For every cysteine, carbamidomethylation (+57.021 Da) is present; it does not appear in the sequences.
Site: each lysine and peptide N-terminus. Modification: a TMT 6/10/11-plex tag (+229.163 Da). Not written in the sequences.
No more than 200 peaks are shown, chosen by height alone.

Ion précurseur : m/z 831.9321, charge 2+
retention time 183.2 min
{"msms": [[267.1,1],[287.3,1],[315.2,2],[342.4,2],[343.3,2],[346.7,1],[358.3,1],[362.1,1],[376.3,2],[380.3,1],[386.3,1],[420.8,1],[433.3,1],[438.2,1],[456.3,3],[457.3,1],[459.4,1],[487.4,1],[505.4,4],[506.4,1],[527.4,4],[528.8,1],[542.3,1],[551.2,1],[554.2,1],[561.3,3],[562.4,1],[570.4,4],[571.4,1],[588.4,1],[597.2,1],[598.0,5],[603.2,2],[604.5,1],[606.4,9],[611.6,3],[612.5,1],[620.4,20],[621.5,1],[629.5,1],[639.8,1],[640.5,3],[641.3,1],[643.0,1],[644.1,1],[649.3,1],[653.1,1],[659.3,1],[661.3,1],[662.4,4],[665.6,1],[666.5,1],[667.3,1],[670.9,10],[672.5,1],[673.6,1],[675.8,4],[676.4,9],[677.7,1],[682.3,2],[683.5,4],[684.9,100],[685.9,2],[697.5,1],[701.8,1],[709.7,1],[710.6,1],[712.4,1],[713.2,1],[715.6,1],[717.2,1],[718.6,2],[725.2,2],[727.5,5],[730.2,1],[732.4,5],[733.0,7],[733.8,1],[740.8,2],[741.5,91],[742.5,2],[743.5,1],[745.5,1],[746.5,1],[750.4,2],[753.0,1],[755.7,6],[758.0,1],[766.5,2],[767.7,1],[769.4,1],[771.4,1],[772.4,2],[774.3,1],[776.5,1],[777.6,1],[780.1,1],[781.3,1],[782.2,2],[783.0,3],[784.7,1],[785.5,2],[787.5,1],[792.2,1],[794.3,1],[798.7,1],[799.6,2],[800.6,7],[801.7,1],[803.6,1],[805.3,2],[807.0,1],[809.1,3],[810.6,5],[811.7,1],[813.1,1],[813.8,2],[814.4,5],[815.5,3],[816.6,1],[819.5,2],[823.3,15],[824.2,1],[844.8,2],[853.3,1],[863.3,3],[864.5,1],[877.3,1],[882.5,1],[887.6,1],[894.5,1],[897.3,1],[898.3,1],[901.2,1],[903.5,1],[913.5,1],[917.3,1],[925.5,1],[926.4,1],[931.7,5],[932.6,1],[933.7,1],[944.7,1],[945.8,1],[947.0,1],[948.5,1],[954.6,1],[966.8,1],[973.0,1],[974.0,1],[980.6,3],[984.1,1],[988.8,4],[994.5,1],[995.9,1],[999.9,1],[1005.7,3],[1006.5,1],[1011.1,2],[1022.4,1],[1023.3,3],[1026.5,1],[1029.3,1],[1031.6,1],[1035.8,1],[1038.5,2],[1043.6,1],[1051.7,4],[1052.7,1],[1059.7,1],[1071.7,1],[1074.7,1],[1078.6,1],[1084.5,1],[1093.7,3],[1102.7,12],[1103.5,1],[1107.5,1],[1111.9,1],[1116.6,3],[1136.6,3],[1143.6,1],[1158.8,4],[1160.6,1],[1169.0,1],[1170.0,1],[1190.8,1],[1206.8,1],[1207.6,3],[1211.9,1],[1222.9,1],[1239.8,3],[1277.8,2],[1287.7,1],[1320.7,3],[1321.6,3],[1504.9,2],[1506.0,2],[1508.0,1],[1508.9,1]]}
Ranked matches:
1. ILALCMGNHELY	high, 99%
Modified residues: only the fixed ones
Mass error: +1.5 ppm
Cleavages seen: 11 of 11
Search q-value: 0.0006
Neutral mass: 1661.850 Da
Residues whose order the peaks leave open: none
Fragment annotation: 561.3 (y4) | 732.4 (y6) | 1136.6 (y9) | 1207.6 (y10) | 1320.7 (y11) | 343.3 (b1) | 456.3 (b2) | 527.4 (b3) | 640.5 (b4) | 800.6 (b5) | 931.7 (b6) | 988.8 (b7) | 1102.7 (b8) | 1239.8 (b9) | 620.4 (b9 2+) | 684.9 (b10 2+) | 741.5 (b11 2+) | 823.3 (p-H2O 2+) | 562.4 (y4 iso1) | 801.7 (b5 iso1) | 932.6 (b6 iso1) | 1103.5 (b8 iso1) | 1321.6 (y11 iso1)

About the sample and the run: The specimen is from Homo sapiens. Digestion: trypsin. Instrument = Orbitrap Fusion Lumos; fragmentation = CID. Expect fragment mass errors of up to 0.5 m/z.